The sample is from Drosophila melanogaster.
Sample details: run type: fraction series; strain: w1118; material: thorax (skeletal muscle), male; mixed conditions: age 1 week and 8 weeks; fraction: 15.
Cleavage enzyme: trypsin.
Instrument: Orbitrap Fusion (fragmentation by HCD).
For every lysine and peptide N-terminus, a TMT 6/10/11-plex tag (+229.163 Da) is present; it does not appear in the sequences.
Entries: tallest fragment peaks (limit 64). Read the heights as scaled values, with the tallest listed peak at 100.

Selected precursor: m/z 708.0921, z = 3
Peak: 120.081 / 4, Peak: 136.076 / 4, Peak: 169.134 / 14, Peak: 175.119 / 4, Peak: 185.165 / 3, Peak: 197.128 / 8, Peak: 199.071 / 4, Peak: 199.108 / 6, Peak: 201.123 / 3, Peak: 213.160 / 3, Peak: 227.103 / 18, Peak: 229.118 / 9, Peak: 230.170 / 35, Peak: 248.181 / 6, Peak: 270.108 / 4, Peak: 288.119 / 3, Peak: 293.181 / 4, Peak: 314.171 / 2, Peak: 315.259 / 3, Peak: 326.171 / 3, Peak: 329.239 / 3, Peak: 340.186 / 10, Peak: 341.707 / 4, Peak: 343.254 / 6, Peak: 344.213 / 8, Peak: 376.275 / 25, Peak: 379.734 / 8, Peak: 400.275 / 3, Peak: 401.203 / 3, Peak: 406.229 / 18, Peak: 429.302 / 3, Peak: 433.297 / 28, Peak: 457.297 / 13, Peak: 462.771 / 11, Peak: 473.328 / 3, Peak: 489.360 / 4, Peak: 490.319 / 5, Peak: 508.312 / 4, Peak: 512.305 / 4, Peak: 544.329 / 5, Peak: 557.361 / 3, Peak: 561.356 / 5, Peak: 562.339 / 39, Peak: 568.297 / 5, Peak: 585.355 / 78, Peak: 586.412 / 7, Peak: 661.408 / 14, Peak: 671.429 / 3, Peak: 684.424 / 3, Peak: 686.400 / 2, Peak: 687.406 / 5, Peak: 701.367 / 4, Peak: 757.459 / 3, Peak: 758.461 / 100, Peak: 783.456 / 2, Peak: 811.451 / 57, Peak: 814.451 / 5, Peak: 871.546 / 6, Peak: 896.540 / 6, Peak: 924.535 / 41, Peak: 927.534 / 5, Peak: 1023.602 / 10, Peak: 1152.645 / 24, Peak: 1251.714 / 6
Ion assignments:
internal-PV-CO: 169.134
internal-LV-CO: 185.165
internal-PV: 197.128
internal-PE-CO: 199.108
internal-VE-CO: 201.123
internal-LV: 213.160
internal-PE: 227.103
internal-VE: 229.118
intact tag: 230.170
internal-PVE: 326.171
internal-PEL: 340.186
b1: 344.213
y1: 376.275
y5^2: 379.734
a2: 429.302
y2: 433.297
b2: 457.297
y3-H2O: 544.329
a3: 557.361
y3: 562.339
internal-PELVE: 568.297
b3: 585.355
y4: 661.408
y5: 758.461
a5: 783.456
b5: 811.451
y6: 871.546
a6: 896.540
b6: 924.535
b7: 1023.602
b8: 1152.645
b9: 1251.714
Candidates: {"NIQPELVEVIPVEGK": "99%"}
Modifications: only the fixed ones; Chemical formula: C91[13C]8H166N20[15N]2O28; Precursor error: +4.4 ppm; Bond coverage: 13 of 14; Source protein: [F-actin]-monooxygenase Mical (Mical, Q86BA1); Position in protein: 2392-2406; Protein's organism: Drosophila melanogaster; Neutral mass: 2121.254 Da; Order not fixed by the main ion series: P4-E5